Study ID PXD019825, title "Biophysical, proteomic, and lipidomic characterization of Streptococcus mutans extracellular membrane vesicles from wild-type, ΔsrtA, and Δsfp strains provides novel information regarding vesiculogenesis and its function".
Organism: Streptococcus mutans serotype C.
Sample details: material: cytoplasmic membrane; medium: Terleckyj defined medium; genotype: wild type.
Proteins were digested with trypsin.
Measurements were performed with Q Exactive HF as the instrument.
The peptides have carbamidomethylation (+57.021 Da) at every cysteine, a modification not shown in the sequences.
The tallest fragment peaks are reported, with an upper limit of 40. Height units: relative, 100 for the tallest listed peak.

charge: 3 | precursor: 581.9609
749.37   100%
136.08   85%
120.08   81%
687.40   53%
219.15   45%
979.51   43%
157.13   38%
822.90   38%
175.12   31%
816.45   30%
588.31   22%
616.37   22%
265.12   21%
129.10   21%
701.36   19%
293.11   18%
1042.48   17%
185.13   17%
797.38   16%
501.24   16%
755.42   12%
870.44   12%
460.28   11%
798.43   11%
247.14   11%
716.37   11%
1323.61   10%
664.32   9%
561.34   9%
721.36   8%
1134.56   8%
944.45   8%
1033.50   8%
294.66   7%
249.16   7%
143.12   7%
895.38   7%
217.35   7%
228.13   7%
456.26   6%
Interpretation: VFGIERPEDVTPNDR (high, 99%)
PTMs: none; Molecular formula: C75H118N22O26; Monoisotopic mass: 1742.8588 Da; Mass error: +1.2 ppm; Share of listed intensity explained: 41%; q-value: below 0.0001; Protein match: DNA polymerase I (polA, A0AAX1K1A8); Taxon: Streptococcus mutans
Assignments: 120.08 imm. F; 175.12 y1; 219.15 a2; 247.14 b2; 456.26 GIER internal; 501.24 y4; 664.32 y11 2+; 701.36 y6; 749.37 y13 2+; 822.90 y14 2+; 1042.48 y9
Probable second peptide in the scan: ALYEAGVDVVK, charge 2, m/z 582.32; its peaks: 185.13 b2; 616.37 y6; 687.40 y7; 816.45 y8; 979.51 y9